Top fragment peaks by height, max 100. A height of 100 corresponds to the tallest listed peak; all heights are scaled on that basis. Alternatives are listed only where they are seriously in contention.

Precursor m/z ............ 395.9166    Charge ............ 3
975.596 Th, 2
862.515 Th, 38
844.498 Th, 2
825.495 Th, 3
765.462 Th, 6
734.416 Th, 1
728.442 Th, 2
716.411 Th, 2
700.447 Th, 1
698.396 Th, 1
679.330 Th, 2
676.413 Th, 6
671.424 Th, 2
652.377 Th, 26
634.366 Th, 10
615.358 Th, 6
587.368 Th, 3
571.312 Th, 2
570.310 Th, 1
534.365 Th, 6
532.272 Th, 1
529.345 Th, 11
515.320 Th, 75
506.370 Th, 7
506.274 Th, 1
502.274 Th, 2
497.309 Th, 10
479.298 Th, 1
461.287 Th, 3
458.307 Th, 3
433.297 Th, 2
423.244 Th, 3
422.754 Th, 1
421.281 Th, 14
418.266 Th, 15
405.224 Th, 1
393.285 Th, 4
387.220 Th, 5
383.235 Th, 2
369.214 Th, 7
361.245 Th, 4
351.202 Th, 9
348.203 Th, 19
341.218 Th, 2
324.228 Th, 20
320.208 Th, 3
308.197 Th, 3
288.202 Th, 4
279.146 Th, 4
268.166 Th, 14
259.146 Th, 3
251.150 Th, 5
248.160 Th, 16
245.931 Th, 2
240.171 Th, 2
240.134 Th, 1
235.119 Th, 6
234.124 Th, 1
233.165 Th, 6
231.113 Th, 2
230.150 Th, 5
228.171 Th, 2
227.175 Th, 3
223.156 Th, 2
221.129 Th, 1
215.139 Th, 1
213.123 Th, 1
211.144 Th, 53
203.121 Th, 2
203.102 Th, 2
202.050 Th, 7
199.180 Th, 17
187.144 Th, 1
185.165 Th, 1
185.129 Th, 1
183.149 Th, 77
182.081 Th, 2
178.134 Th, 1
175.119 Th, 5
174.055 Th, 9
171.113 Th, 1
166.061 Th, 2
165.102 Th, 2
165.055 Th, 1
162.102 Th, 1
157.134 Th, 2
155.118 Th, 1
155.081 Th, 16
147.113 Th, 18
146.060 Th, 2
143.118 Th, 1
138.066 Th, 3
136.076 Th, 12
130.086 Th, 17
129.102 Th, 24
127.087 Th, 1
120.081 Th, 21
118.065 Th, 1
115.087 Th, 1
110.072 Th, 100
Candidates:
* PLLPLHPGLTK	secure
Mods: none
Molecular formula: C57H96N14O13
Monoisotopic mass: 1184.7281 Da
Mass error: -0.1 ppm
Cleavages seen: 9 of 10
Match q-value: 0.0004
Precursor neutral mass: 1184.728 Da
Identified fragments: {"110.072": "immonium H", "127.087": "internal-PG-CO", "129.102": "y1-H2O", "130.086": "y1-NH3", "143.118": "internal-GL-CO", "147.113": "y1", "155.081": "internal-PG", "171.113": "internal-GL", "183.149": "a2", "187.144": "internal-LT-CO", "199.180": "internal-LL-CO", "211.144": "b2", "215.139": "internal-LT", "223.156": "internal-LH-CO", "227.175": "internal-LL", "230.150": "y2-H2O", "235.119": "internal-HP", "248.160": "y2", "251.150": "internal-LH", "268.166": "internal-PGL", "324.228": "b3", "348.203": "internal-PLH", "361.245": "y3", "369.214": "internal-PGLT", "383.235": "y7++", "393.285": "a4", "405.224": "internal-LHPG", "418.266": "y4", "421.281": "b4", "422.754": "y8-H2O++", "423.244": "y8-NH3++", "461.287": "internal-LPLH", "479.298": "y9-H2O++", "497.309": "y5-H2O", "502.274": "internal-PLHPG", "506.370": "a5", "515.320": "y5", "534.365": "b5", "615.358": "internal-PLHPGL", "634.366": "y6-H2O", "652.377": "y6", "671.424": "b6", "765.462": "y7", "825.495": "b8", "844.498": "y8-H2O", "862.515": "y8", "975.596": "y9"}

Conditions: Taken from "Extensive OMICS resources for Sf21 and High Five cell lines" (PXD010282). Organisms in this study: Spodoptera frugiperda and Trichoplusia ni. Recorded for this sample: strain: Sf21; material: cells; extract: tryptic peptides, high pH reversed-phase prefractionated; method: MaxQuant Andromeda peak list, HCD FTMS. The digest was prepared with trypsin. The peak lists were processed by MaxQuant, which moves fragments of known charge to their 1+ m/z.